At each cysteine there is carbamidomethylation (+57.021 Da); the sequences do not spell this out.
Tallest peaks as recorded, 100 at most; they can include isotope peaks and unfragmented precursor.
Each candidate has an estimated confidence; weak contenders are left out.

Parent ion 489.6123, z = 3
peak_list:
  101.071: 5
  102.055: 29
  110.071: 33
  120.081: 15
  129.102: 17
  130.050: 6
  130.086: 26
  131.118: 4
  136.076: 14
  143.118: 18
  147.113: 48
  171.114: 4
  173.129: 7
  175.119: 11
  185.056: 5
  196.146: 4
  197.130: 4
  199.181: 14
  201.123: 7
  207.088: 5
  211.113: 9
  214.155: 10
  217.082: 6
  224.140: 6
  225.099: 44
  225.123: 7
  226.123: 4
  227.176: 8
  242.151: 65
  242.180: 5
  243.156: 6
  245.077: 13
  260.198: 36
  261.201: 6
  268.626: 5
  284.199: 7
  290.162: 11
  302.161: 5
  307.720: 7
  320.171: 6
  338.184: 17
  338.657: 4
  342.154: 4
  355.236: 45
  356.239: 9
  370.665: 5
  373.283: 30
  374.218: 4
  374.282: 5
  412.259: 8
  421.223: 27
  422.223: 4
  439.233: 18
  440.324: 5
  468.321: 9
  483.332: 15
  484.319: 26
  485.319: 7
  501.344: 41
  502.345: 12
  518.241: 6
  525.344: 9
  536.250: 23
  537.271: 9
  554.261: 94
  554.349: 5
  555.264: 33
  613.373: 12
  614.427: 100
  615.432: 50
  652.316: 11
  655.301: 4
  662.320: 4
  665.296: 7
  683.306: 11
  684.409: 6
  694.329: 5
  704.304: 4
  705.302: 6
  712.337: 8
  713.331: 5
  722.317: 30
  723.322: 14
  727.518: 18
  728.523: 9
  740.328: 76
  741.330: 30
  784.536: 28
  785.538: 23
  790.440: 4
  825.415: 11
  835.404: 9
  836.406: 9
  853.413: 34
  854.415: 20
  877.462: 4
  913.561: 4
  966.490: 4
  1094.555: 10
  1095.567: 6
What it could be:
  HSLTDEGLLQIIK | 0.99
PTMs: none; Elemental formula: C65H111N17O21; Calculated mass: 1465.8140 Da; Precursor mass error: +0.7 ppm; Backbone bonds with an ion: 11 of 12; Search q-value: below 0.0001; Source protein: Eukaryotic initiation factor-3, subunit 5, putative (TGME49_228190, A0A125YGE0)
Labelled peaks:
- 101.071: immonium Q
- 102.055: immonium E
- 110.071: immonium H
- 129.102: y1-H2O
- 130.086: y1-NH3
- 143.118: internal GL-CO
- 147.113: y1
- 171.114: internal GL
- 173.129: internal SL-CO
- 199.181: internal LL-CO
- 201.123: internal SL
- 207.088: b2-H2O
- 211.113: b4-H2O(2+)
- 214.155: internal LQ-CO
- 217.082: internal TD
- 225.099: b2
- 227.176: internal LL
- 242.151: internal LQ
- 243.156: internal LQ M+1
- 245.077: internal DE
- 260.198: y2
- 261.201: y2 M+1
- 268.626: b5-H2O(2+)
- 284.199: internal GLL
- 307.720: y5(2+)
- 320.171: b3-H2O
- 338.184: b3
- 342.154: b6(2+)
- 355.236: internal LLQ
- 356.239: internal LLQ M+1
- 370.665: b7(2+)
- 373.283: y3
- 412.259: internal GLLQ
- 421.223: b4-H2O
- 422.223: b4-H2O M+1
- 439.233: b4
- 468.321: internal LLQI
- 483.332: y4-H2O
- 484.319: y4-NH3
- 485.319: y4-NH3 M+1
- 501.344: y4
- 502.345: y4 M+1
- 536.250: b5-H2O
- 554.261: b5
- 555.264: b5 M+1
- 614.427: y5
- 615.432: y5 M+1
- 665.296: b6-H2O
- 683.306: b6
- 722.317: b7-H2O
- 723.322: b7-H2O M+1
- 727.518: y6
- 728.523: y6 M+1
- 740.328: b7
- 741.330: b7 M+1
- 784.536: y7
- 785.538: y7 M+1
- 825.415: a8
- 835.404: b8-H2O
- 853.413: b8
- 854.415: b8 M+1
- 966.490: b9
- 1094.555: b10
- 1095.567: b10 M+1

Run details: The sample is from Toxoplasma gondii ME49. The sample: strain: ME49; extract: in-gel tryptic digest. Digestion protease: trypsin. The spectra were recorded on Orbitrap Eclipse.